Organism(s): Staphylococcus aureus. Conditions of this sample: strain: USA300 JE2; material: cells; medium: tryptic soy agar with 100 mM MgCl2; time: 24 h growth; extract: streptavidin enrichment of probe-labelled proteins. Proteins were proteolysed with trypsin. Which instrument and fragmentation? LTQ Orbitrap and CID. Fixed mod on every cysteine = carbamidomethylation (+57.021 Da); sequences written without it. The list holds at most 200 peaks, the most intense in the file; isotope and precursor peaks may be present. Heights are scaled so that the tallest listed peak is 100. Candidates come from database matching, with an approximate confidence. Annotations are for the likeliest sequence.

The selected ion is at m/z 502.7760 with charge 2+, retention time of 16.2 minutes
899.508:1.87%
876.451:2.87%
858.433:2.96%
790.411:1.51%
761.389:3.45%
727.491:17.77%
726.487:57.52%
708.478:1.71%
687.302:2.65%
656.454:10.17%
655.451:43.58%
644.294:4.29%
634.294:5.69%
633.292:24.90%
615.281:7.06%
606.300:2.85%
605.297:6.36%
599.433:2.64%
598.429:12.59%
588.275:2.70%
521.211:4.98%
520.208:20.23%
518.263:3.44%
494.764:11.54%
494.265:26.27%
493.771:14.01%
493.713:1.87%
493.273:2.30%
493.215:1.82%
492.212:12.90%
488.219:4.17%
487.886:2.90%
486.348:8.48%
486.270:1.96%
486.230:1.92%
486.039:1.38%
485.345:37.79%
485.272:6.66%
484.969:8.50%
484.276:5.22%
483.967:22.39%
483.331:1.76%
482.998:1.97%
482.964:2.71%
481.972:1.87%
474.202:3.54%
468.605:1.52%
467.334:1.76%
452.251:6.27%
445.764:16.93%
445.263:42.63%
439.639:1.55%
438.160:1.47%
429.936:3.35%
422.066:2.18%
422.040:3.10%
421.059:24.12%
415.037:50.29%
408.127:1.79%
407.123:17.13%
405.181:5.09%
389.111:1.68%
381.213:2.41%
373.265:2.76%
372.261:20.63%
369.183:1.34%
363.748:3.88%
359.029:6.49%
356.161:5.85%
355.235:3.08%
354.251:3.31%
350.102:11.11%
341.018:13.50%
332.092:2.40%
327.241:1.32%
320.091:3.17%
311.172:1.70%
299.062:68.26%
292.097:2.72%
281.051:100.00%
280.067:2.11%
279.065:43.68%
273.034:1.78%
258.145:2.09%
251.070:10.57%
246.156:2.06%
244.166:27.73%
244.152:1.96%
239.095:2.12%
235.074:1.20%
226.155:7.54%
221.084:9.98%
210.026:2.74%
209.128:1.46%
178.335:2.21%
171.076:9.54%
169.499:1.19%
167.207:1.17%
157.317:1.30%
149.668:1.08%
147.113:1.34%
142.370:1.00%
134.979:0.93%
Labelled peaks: y1 at 147.113; y2 at 244.166; y3 at 372.261; y4 at 485.345; y5 at 598.429; y6 at 655.451; y7 at 726.487; y7++ at 363.748; y8++ at 445.263; b2 at 279.065; b3 at 350.102; b4 at 407.123; b5 at 520.208; b6 at 633.292; b7 at 761.389; b8 at 858.433; y2-H2O at 226.155; y3-H2O at 354.251; y3-NH3 at 355.235; y4-H2O at 467.334; b3-H2O at 332.092; b4-H2O at 389.111; b6-H2O at 615.281; a2 at 251.070; a5 at 492.212; a6 at 605.297; p-H2O++ at 493.771; p-NH3++ at 494.265; int M[Dioxidation]A at 235.074; int M[Dioxidation]AG at 292.097; int M[Dioxidation]AGL at 405.181; b2 M+1 at 280.067; y3 M+1 at 373.265; b4 M+1 at 408.127; y8++ M+1 at 445.764; a5 M+1 at 493.215; p-NH3++ M+1 at 494.764; b5 M+1 at 521.211; y5 M+1 at 599.433; a6 M+1 at 606.300; b6 M+1 at 634.294; y6 M+1 at 656.454; y7 M+1 at 727.491
Candidate: DM[Dioxidation]AGLLKPK
Reliability: 90%
Modified residues: dioxidation on M2; Elemental formula: C43H77N11O14S; Mass error: +0.2 ppm; Explained intensity: 56%; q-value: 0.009; Protein's organism: Staphylococcus aureus; Residues whose order the peaks leave open: none